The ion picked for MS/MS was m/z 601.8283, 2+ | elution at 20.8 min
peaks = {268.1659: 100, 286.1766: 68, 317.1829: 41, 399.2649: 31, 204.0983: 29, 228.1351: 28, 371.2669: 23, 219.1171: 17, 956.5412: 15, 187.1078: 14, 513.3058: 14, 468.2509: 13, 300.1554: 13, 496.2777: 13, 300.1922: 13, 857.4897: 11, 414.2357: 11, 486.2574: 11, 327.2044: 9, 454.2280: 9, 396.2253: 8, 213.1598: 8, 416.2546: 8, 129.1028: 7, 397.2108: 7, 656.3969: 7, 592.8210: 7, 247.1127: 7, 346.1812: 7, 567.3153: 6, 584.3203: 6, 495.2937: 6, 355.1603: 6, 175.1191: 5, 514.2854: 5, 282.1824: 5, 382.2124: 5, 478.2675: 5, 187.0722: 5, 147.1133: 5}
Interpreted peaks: 147.1133 is y1 +K; 656.3969 is y6; 857.4897 is y8 +SN; 956.5412 is y9 +V; 247.1127 is b2 +M[Oxidation]V; 346.1812 is b3 +V; 129.1028 is y1-H2O; 282.1824 is b3-CH4SO; 219.1171 is a2; 592.8210 is parent-H2O(2+)
Candidates:
1) M[Oxidation]VVSNPDLALK | 0.90
Precursor mass error: +3.6 ppm | Residues whose order the peaks leave open: M1-V2, S4-N5, P6-L10

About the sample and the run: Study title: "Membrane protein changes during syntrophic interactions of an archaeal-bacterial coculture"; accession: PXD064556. Species listed for the study: Nitratidesulfovibrio vulgaris str. Hildenborough and Methanococcus maripaludis S2. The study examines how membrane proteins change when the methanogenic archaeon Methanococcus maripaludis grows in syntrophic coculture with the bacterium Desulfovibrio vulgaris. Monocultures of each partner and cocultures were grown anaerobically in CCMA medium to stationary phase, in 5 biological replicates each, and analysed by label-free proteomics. Experimental condition: treatment: monoculture; material: whole cells; medium: CCMA medium, anaerobic, 37 °C; time: stationary phase. Protease used: trypsin. Precursors were fragmented using HCD; instrument: Orbitrap Exploris 480.